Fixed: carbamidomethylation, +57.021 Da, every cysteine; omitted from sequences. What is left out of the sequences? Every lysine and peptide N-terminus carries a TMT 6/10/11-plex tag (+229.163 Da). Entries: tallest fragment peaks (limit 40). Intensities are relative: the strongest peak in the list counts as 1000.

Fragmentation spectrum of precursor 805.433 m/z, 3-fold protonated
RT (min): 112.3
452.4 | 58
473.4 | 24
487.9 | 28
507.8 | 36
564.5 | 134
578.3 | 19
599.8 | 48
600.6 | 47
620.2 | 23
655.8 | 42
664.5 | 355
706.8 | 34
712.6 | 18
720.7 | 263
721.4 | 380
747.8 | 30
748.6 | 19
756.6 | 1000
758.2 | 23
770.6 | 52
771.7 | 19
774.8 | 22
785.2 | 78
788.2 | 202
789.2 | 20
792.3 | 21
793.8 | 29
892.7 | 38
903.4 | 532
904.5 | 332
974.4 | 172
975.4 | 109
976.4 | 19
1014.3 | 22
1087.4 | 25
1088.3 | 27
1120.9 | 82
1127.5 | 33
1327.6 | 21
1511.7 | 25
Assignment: IDLSNNQIAEIAPDAFQGLR (90%)
Formula: C103[13C]4H173N28[15N]O34 | Calculated mass: 2413.2804 Da | Intensity explained: 80% | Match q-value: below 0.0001 | Precursor neutral mass: 2413.277 Da | Stretches of unproven order: I1-Q7, A9-E10, P13-A15, Q17-L19
Matched peaks:
756.6 → b12^2
903.4 → y8
721.4 → b11^2
664.5 → b10^2
904.5 → y8 isotope
788.2 → y7-H2O
974.4 → y9
564.5 → b8^2
975.4 → y9 isotope
1120.9 → b19^2
452.4 → y8^2
1127.5 → b8
487.9 → y9^2
1087.4 → y10
473.4 → y4
620.2 → y5
1014.3 → b7
1327.6 → b10
789.2 → y7-H2O isotope

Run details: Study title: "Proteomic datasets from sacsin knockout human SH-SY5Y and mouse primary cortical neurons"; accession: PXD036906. The sample was obtained from Mus musculus. The peptides result from digestion with trypsin. Note that fragmentation was by CID. Fragment masses are of low resolution, good to about 0.5 m/z.